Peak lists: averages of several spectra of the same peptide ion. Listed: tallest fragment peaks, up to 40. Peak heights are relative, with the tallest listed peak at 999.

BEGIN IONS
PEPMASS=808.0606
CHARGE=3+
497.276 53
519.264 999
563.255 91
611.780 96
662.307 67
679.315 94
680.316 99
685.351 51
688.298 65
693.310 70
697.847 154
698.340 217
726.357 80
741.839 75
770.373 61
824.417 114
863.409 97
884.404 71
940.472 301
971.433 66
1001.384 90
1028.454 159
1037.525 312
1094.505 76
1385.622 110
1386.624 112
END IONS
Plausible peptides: {"EPDGVTVWSGPPYPPGTTSPPQR": "85%", "other": "15%"}
Formula: C109H160N28O35
Explained intensity: 74%
Stretches of unproven order: E1-W8, P11-Y13, P15-T17, T18-S19, P20-R23
Peak assignments: {"y4": 497.276, "y10 2+": 519.264, "b7-H2O": 680.316, "y6": 685.351, "y13 2+": 697.847, "y13 2+ isotope": 698.340, "y14 2+": 726.357, "b8": 884.404, "y9": 940.472, "b9": 971.433, "b10": 1028.454, "y10": 1037.525, "b13": 1385.622, "b13 isotope": 1386.624}

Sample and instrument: Organism of origin: Zea mays. Fragmentation method: CID.